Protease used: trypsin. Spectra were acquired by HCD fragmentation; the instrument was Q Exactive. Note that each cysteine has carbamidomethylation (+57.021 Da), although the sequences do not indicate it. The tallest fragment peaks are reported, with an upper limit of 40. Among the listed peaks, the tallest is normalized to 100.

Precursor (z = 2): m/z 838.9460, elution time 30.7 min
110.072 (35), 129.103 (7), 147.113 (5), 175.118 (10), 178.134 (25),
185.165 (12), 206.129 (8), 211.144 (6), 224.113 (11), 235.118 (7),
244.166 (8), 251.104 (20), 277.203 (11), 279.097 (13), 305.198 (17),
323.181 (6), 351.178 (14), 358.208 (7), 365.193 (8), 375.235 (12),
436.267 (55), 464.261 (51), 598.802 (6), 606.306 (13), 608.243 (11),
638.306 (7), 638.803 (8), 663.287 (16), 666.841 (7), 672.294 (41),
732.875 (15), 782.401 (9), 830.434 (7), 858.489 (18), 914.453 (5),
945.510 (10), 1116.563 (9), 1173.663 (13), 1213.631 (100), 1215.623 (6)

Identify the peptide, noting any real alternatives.
IVGGHPGNSPWTVSLR
Estimated confidence: 99%
Could also be: -

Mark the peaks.
110.072 is imm H, 175.118 is y1, 185.165 is a2, 235.118 is int. HP, 351.178 is int. VGGH, 358.208 is y3-NH3, 375.235 is y3, 436.267 is a5, 464.261 is b5, 598.802 is y11-NH3^2, 666.841 is y12-H2O^2, 732.875 is y14^2, 782.401 is y15^2, 830.434 is parent-NH3^2, 858.489 is y7, 945.510 is y8, 1116.563 is y10, 1213.631 is y11

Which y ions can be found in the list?
y1, y3, y7, y8, y10, y11, y14 and y15.

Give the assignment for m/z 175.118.
m/z 175.118 represents y1, namely the last residue (R), charge 1+.

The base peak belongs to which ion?
m/z 1213.631 is assigned as y11, that is, the last 11 residues (PGNSPWTVSLR), charge 1+.